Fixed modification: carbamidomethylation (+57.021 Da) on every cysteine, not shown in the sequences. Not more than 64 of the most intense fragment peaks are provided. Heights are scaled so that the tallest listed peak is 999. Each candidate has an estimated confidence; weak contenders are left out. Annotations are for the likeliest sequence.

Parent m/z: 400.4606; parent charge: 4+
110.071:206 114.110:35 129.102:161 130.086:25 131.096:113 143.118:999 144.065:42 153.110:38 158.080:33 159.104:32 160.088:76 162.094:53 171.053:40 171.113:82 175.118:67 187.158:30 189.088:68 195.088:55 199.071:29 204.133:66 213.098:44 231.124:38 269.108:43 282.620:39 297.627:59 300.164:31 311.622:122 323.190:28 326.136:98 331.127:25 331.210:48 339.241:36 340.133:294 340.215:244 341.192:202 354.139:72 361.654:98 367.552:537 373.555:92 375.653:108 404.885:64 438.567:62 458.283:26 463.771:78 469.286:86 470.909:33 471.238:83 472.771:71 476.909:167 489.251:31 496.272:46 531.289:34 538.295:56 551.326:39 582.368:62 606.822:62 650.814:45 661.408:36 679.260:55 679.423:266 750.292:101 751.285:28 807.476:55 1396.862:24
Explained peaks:
204.133 y2
341.192 y3
469.286 y4
582.368 y5
679.423 y6
340.215 y6^2
807.476 y8
472.771 y9^2
538.295 y10^2
606.822 y11^2
404.885 y11^3
438.567 y12^3
476.909 y13^3
171.113 b2
129.102 y1-H2O
130.086 y1-NH3
143.118 a2
195.088 internal-HG
269.108 internal-HM
354.139 internal-DTH
110.071 imm(H)
Top candidate: GIDTHMHGAPLKHGK
How sure: 0.99
Molecular formula: C69H111N23O19S | Intensity explained: 51% | Backbone bonds with an ion: 11 of 14 | Measured neutral mass: 1597.813 Da | Stretches of unproven order: G1-I2, G8-A9, G14-K15

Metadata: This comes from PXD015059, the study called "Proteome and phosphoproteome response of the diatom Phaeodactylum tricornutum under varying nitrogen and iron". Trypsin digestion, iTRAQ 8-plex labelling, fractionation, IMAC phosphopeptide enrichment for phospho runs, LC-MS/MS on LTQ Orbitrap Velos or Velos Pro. Sample conditions: organism: Phaeodactylum tricornutum; material: cells. Cleaved with trypsin. The mass spectrometer was LTQ Orbitrap Velos.